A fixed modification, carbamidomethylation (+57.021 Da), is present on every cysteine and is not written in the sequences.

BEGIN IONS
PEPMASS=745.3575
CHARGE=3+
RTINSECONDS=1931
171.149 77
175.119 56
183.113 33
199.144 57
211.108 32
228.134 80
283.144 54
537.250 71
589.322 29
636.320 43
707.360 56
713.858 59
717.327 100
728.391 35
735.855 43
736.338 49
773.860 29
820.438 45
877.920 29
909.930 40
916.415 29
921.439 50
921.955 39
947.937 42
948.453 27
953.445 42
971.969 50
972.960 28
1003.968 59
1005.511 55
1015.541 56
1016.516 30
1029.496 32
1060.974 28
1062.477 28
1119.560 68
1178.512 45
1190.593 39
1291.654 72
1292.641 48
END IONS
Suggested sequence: INTSGGDFKM(+15.99)M(+15.99)ENINKFQK 60% / none of these 40%
Measured neutral mass: 2233.051 Da
Fragment annotation: y15++ at 909.93, y16++ at 953.45, y17++ at 1003.97, b2 at 228.13, y16-CH4SO++ at 921.44, y17-CH4SO++ at 971.97, b2-NH3 at 211.11
Probable second peptide in the scan: VVTANGQLAVSSESK [z=2] - b2 at 199.14, y5 at 537.25, y6 at 636.32, y7 at 707.36, y8 at 820.44, y11 at 1119.56, y12 at 1190.59, y13 at 1291.65

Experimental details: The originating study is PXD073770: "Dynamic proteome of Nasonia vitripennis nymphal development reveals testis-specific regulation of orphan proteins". The sample analysed here came from Nasonia vitripennis. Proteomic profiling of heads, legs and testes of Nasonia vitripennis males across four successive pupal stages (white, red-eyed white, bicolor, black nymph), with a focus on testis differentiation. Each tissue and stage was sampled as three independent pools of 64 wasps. The enzyme used for digestion was trypsin. Acquisition instrument: Q Exactive HF.